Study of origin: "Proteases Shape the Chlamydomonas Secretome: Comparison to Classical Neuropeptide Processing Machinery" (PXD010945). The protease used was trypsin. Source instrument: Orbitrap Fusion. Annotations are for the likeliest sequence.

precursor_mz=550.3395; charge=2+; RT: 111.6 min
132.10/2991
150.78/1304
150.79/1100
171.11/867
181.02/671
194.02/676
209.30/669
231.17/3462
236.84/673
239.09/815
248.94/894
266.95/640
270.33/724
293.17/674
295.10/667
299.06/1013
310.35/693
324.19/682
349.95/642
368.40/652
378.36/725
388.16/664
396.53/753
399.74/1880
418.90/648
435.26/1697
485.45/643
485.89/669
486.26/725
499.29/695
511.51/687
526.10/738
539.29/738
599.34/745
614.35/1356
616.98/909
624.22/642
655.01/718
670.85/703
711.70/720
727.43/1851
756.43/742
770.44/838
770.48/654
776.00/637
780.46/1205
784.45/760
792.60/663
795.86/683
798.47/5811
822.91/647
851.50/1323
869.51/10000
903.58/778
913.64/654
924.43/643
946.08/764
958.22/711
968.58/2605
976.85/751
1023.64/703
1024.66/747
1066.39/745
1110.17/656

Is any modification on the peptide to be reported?
No.

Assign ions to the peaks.
132.10 y(1) +L, 231.17 y(2) +V, 614.35 b(6), 727.43 b(7) +L, 798.47 b(8) +A, 399.74 b(8)²⁺, 869.51 b(9) +A, 435.26 b(9)²⁺, 968.58 b(10) +V, 780.46 b(8)-H2O, 851.50 b(9)-H2O, 770.48 a(8), 171.11 int AV

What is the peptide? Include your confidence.
AKLDSVLAAVL
Estimated confidence: 0.99

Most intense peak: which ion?
m/z 869.51 is b(9): the first 9 residues (AKLDSVLAA), charge 1+.

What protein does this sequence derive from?
Oxygen-evolving enhancer protein 3, chloroplastic (PSBQ, P12852), residues 189 to 199.

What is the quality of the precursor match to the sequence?
Calc. m/z 550.3397, error -0.4 ppm.